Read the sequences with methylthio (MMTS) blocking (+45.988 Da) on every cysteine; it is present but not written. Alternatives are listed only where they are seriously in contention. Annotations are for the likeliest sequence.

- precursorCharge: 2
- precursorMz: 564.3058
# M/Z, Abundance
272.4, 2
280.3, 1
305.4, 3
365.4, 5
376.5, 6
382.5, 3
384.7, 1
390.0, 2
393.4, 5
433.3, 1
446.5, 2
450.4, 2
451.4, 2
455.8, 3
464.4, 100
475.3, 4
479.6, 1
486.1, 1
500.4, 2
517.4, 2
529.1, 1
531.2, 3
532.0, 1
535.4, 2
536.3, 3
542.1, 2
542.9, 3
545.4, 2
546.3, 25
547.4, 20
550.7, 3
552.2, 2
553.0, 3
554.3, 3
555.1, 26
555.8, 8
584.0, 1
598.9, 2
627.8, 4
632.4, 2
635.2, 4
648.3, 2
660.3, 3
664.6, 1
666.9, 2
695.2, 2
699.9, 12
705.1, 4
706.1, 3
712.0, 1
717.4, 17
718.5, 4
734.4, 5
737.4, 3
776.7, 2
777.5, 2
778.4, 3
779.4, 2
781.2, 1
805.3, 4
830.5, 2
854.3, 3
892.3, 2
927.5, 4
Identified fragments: 305.4 = y3+, 475.3 = y5+, 546.3 = y6+, 660.3 = y7+, 717.4 = y8+, 927.5 = y10+, 464.4 = y10++, 734.4 = b8-H2O+, 555.1 = precursor-H2O++, 718.5 = y8+ M+1
Ranking:
1. EAPIGNAVASAK 99%
Mods: none
Monoisotopic mass: 1126.5982 Da
Explained intensity: 54%
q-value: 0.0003

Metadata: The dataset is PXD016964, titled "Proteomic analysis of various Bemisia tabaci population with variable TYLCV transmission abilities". Sample source (organism): Bemisia tabaci. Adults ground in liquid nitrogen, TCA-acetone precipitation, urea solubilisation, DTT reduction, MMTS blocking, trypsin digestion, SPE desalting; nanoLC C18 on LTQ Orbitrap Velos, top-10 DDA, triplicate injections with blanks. Recorded for this sample: material: whole adult insects; medium: cotton seedlings. The digest was prepared with trypsin. Mass spectrometer: LTQ Orbitrap Velos. Fragment masses are of low resolution, good to about 0.5 m/z.